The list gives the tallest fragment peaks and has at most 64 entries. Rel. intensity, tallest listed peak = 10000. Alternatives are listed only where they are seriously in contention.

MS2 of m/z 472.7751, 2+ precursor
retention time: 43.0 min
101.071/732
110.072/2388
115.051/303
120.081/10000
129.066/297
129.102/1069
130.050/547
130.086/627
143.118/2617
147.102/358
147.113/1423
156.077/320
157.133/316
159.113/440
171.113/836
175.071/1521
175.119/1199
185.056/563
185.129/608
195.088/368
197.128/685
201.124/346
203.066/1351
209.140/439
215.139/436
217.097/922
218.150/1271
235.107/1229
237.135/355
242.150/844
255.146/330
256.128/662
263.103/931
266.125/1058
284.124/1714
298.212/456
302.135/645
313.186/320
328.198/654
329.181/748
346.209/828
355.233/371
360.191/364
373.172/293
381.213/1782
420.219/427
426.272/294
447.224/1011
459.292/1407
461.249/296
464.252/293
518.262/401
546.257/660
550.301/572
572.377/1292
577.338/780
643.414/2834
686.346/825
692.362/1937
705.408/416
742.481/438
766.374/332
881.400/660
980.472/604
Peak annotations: 147.113 [y1], 218.150 [y2], 346.209 [y3], 459.292 [y4], 572.377 [y5], 643.414 [y6], 742.481 [y7], 203.066 [b2], 302.135 [b3], 373.172 [b4], 129.102 [y1-H2O], 130.086 [y1-NH3], 201.124 [y2-NH3], 328.198 [y3-H2O], 329.181 [y3-NH3], 185.056 [b2-H2O], 284.124 [b3-H2O], 175.071 [a2], 298.212 [int. ALL], 313.186 [int. LQA], 355.233 [int. LLQ], 426.272 [int. ALLQ], 101.071 [imm. Q]
Best candidate: DSVALLQAK (prob. 0.99)
Mods: none | Formula: C41H73N11O14 | Calculated monoisotopic mass: 943.5338 Da | Share of listed intensity explained: 35% | Cleavages seen: 7 of 8 | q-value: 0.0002 | Observed mass: 943.536 Da | Order not fixed by the main ion series: D1-S2

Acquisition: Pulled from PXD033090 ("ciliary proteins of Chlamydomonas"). Sample source (organism): Chlamydomonas reinhardtii. Sample details: strain: 21gr (CC-1690, mt+); genotype: wild type; material: cilia. Protease used: trypsin. Mass spectrometer: Q Exactive HF. Fragmentation method: HCD.